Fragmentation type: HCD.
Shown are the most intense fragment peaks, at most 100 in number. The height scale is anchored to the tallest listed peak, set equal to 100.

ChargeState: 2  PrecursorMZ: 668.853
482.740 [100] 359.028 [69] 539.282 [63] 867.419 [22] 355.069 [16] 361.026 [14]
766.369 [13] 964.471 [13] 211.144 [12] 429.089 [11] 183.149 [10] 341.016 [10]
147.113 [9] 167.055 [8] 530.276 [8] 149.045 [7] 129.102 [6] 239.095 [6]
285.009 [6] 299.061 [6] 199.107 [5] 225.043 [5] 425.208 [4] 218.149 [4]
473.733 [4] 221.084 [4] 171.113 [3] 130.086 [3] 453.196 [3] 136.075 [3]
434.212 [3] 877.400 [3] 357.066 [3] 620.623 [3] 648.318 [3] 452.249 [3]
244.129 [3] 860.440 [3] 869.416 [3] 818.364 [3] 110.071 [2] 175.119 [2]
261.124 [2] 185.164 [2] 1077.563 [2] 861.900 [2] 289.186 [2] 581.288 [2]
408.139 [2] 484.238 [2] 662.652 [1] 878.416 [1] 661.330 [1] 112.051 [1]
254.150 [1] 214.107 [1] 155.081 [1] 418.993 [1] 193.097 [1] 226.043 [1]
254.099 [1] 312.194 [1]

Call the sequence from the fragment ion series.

The precursor, m/z 668.853 with charge state 2+, has neutral mass 1335.691 Da.

From the C-terminus, the y series, with water plus one proton (19.018) as its origin:
y1 147.113: +128.095 = K
y2 218.149: +71.036 = A
y3 289.186: +71.037 = A
y4 452.249: +163.063 = Y
y5 581.288: +129.039 = E
y7 766.369: +185.081 = a gap that may be A + N, or G + Q (this step gives no order)
y8 867.419: +101.050 = T
y9 964.471: +97.052 = P
y10 1077.563: +113.092 = L/I
What is left from the last y ion to MH+: 259.14 = a gap that may be K + M (this step gives no order)

Putting the steps together: [gap 259.14]LPT[gap 185.081]EYAAK. This is not a full sequence. L = Leu or Ile.

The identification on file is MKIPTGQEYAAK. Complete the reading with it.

MK accounts for the 259.14 gap (calc. 259.135).
GQ accounts for the 185.081 gap (calc. 185.080).
Peptide mass: 1335.686 Da (calculated).

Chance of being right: 99%
Annotation: 129.10 (y_1-H2O+), 130.09 (y_1-NH3+), 136.08 (imm(Y)), 147.11 (y_1+), 171.11 (int(PT-CO)), 183.15 (int(IP-CO)), 199.11 (int(PT)), 211.14 (int(IP)), 218.15 (y_2+), 289.19 (y_3+), 312.19 (int(IPT)), 425.21 (y_8-H2O++), 434.21 (y_8++), 452.25 (y_4+), 473.73 (y_9-H2O++), 482.74 (y_9++), 530.28 (y_10-H2O++), 539.28 (y_10++), 581.29 (y_5+), 766.37 (y_7+), 867.42 (y_8+), 964.47 (y_9+), 1077.56 (y_10+)